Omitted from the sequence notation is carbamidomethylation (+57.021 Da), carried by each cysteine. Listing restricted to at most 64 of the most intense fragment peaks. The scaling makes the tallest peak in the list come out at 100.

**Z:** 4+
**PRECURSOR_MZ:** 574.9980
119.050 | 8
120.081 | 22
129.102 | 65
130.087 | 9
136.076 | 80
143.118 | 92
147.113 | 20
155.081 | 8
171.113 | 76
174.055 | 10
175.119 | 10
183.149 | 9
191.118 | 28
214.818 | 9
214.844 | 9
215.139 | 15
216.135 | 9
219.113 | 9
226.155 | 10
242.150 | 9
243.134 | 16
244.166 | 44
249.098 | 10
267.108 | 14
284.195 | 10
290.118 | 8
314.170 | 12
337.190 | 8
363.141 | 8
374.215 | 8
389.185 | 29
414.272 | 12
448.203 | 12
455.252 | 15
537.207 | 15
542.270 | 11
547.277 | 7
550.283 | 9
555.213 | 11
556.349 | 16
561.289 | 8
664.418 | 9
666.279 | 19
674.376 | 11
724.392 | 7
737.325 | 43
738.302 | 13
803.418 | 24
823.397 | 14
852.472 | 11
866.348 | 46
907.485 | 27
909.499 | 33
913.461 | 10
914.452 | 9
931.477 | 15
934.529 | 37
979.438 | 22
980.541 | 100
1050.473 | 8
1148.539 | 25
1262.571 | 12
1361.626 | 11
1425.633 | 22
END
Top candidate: EHNSSPGYYDGRYWTM[+15.9949]W[+3.9949]K
Confidence in the match: 30%
Other candidates: none in contention
Measured neutral mass: 2295.963 Da
Identified fragments: [(129.102, "y1-H2O"), (130.087, "y1-NH3"), (136.076, "imm Y"), (147.113, "y1"), (249.098, "b2-H2O"), (267.108, "b2"), (337.190, "y2"), (363.141, "b3-H2O"), (537.207, "b5-H2O"), (555.213, "b5"), (1262.571, "y9"), (1361.626, "y10-CH4SO"), (1425.633, "y10")]

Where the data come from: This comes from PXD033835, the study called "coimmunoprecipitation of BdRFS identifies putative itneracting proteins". Origin (species): Brachypodium distachyon. For digestion, trypsin was used. The spectra were recorded on Q Exactive HF. Processing: isotope clusters collapsed and converted to charge 1; other peaks left as measured.